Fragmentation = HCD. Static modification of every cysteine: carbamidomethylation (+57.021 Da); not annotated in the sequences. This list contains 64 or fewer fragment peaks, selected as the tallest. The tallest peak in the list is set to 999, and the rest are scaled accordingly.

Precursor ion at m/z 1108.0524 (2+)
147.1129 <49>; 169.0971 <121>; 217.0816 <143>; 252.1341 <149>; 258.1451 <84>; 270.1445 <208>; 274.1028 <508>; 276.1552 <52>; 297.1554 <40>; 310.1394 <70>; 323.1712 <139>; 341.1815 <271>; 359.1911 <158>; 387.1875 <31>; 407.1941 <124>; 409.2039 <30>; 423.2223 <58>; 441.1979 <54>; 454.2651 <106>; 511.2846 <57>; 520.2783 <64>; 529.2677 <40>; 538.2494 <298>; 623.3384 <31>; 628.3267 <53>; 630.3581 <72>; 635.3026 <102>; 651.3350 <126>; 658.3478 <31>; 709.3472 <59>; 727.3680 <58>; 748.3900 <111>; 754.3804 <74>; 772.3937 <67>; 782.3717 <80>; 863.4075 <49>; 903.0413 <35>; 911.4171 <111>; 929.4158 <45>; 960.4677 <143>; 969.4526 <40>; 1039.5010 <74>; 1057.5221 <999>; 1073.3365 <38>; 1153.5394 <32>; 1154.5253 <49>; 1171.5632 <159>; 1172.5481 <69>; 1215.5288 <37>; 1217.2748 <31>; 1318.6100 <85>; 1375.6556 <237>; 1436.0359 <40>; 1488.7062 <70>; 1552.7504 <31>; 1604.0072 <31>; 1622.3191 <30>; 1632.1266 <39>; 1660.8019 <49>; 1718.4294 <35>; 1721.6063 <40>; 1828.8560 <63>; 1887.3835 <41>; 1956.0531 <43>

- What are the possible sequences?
  TDGLPATALGFNPPDLDIMEK (0.99)

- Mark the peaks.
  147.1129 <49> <y1>; 169.0971 <121> <int PA>; 217.0816 <143> <b2>; 252.1341 <149> <int PAT-H2O>; 258.1451 <84> <y2-H2O>; 270.1445 <208> <int PAT>; 274.1028 <508> <b3>; 276.1552 <52> <y2>; 297.1554 <40> <unknown>; 310.1394 <70> <int PPD>; 323.1712 <139> <unknown>; 341.1815 <271> <int PATA>; 359.1911 <158> <a4>; 387.1875 <31> <b4>; 407.1941 <124> <y3>; 409.2039 <30> <unknown>; 423.2223 <58> <int PPDL>; 441.1979 <54> <int PDLD>; 454.2651 <106> <int PATAL>; 511.2846 <57> <int PATALG>; 520.2783 <64> <y4>; 529.2677 <40> <unknown>; 538.2494 <298> <int PPDLD>; 623.3384 <31> <unknown>; 628.3267 <53> <unknown>; 630.3581 <72> <unknown>; 635.3026 <102> <y5>; 651.3350 <126> <int PPDLDI>; 658.3478 <31> <unknown>; 709.3472 <59> <b8-H2O>; 727.3680 <58> <b8>; 748.3900 <111> <y6>; 754.3804 <74> <unknown>; 772.3937 <67> <unknown>; 782.3717 <80> <unknown>; 863.4075 <49> <y7>; 903.0413 <35> <unknown>; 911.4171 <111> <unknown>; 929.4158 <45> <unknown>; 960.4677 <143> <y8>; 969.4526 <40> <unknown>; 1039.5010 <74> <y9-H2O>; 1057.5221 <999> <y9>; 1073.3365 <38> <unknown>; 1153.5394 <32> <unknown>; 1154.5253 <49> <unknown>; 1171.5632 <159> <y10>; 1172.5481 <69> <unknown>; 1215.5288 <37> <unknown>; 1217.2748 <31> <unknown>; 1318.6100 <85> <unknown>; 1375.6556 <237> <y12>; 1436.0359 <40> <unknown>; 1488.7062 <70> <unknown>; 1552.7504 <31> <unknown>; 1604.0072 <31> <unknown>; 1622.3191 <30> <unknown>; 1632.1266 <39> <unknown>; 1660.8019 <49> <unknown>; 1718.4294 <35> <unknown>; 1721.6063 <40> <unknown>; 1828.8560 <63> <unknown>; 1887.3835 <41> <unknown>; 1956.0531 <43> <unknown>

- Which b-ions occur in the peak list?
  b2, b3, b4 and b8.

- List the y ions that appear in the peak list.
  y1, y2, y3, y4, y5, y6, y7, y8, y9, y10 and y12.